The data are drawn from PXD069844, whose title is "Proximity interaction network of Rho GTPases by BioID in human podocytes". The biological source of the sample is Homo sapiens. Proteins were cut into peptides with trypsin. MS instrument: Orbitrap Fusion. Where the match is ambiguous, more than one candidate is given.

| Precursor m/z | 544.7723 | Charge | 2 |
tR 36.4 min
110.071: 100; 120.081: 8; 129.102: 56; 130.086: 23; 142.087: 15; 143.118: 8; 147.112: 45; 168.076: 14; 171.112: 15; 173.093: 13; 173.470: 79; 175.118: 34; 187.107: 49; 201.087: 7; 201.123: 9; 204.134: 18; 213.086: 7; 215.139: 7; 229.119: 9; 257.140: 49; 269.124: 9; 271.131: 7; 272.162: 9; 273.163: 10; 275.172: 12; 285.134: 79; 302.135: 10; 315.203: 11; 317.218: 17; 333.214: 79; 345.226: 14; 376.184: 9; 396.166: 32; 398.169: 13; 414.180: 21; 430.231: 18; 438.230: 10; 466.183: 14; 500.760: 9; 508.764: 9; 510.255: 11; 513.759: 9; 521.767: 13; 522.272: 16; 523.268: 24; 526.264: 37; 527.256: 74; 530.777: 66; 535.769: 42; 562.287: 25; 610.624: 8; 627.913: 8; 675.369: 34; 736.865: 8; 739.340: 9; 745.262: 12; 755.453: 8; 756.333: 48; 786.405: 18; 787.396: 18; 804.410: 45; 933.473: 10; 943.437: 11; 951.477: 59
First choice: HFELGGDK(+58.01)K, more likely than not, 75%; else none of these, less likely, 25%
Precursor neutral mass: 1087.530 Da
Ions assigned: 110.071 -> imm. H, 333.214 -> y2, 285.134 -> b2, 527.256 -> b4, 951.477 -> y8, 129.102 -> y1-H2O, 257.140 -> a2, 756.333 -> b7, 804.410 -> y7, 147.112 -> y1, 535.769 -> prec-H2O++, 675.369 -> y6, 396.166 -> b3-H2O, 562.287 -> y5, 130.086 -> y1-NH3, 414.180 -> b3, 786.405 -> y7-H2O, 430.231 -> y3-H2O, 171.112 -> int. LG, 315.203 -> y2-H2O, 933.473 -> y8-H2O, 302.135 -> int. DK(+58.01), 143.118 -> int. LG-CO, 120.081 -> imm. F